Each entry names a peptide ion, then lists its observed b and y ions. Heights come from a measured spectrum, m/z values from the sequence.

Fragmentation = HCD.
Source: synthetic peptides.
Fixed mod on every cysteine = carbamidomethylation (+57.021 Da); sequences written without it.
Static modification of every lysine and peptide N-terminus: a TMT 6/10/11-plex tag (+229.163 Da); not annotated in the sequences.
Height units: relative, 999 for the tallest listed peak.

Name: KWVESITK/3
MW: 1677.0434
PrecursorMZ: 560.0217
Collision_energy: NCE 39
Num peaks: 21
294.218 639 b1²⁺
376.276 539 y1
387.257 949 b2²⁺
436.792 729 b3²⁺
477.323 959 y2
501.313 999 b4²⁺
544.829 939 b5²⁺
587.428 120 b1
590.407 270 y3
601.371 230 b6²⁺
651.895 150 b7²⁺
677.440 500 y4
773.507 80 b2
806.482 460 y5
872.576 50 b3
905.551 140 y6
1001.618 80 b4
1088.651 70 b5
1091.630 120 y7
1201.734 20 b6
1302.782 10 b7

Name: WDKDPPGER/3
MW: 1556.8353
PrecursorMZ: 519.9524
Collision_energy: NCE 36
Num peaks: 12
175.119 110 y1
416.250 10 b1
444.771 20 b3²⁺
458.236 20 y4
502.284 999 b4²⁺
514.290 20 y7²⁺
531.276 50 b2
550.811 30 b5²⁺
555.289 739 y5
627.848 20 b7²⁺
692.369 30 b8²⁺
1003.561 10 b4

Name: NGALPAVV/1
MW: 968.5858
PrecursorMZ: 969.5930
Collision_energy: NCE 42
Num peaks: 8
217.155 20 y2
344.213 230 b1
385.245 10 y4
401.235 759 b2
472.272 999 b3
585.356 210 b4
682.409 20 b5
753.446 20 b6

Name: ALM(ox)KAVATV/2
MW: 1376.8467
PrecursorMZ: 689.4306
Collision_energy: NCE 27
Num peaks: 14
219.134 40 y2
290.171 10 y3
301.207 150 b1
414.291 90 b2
459.796 80 b4²⁺
495.315 180 b5²⁺
544.849 929 b6²⁺
561.327 30 b3
580.367 999 b7²⁺
630.891 759 b8²⁺
817.534 20 y6
964.570 20 y7
1077.654 30 y8
1159.727 20 b7

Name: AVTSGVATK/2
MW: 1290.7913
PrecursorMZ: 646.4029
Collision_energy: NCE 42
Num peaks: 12
301.207 999 b1
376.276 979 y1
400.276 599 b2
477.323 380 y2
501.323 360 b3
548.361 410 y3
588.355 220 b4
645.377 430 b5
744.445 250 b6
791.482 320 y6
815.482 320 b7
892.530 460 y7